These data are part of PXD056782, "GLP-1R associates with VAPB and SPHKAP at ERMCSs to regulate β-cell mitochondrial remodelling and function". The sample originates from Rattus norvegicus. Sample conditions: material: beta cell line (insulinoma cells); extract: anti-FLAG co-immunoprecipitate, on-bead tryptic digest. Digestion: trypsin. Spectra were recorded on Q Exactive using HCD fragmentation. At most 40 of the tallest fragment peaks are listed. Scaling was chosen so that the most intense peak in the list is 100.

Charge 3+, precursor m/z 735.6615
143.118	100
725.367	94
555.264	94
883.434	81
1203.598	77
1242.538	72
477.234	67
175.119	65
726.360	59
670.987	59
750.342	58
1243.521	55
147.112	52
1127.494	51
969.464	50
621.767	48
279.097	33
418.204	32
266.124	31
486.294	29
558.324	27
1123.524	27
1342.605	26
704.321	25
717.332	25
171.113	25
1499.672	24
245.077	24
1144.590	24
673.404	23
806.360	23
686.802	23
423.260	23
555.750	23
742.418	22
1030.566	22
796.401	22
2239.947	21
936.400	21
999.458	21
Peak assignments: 175.119 is y1 +R | 418.204 is y3 +QD | 555.264 is y4 +H | 725.367 is y6 +GL | 796.401 is y7 +A | 883.434 is y8 +S | 1127.494 is y10 +ED | 1242.538 is y11 +D | 621.767 is y11^2 | 1499.672 is y14 +GTV | 750.342 is y14^2 | 936.400 is y17^2 +DEQ | 171.113 is b2 +AV | 555.750 is y10-NH3^2 | 143.118 is a2 | 245.077 is internal DE | 266.124 is internal HQ | 279.097 is internal YD
Peptide call: AVYDEQGTVDEDSAGLHQDR (99%)
Formula: C90H137N27O38
Precursor error: +0.4 ppm
Bonds covered: 11 of 19
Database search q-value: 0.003
Taxon: Rattus norvegicus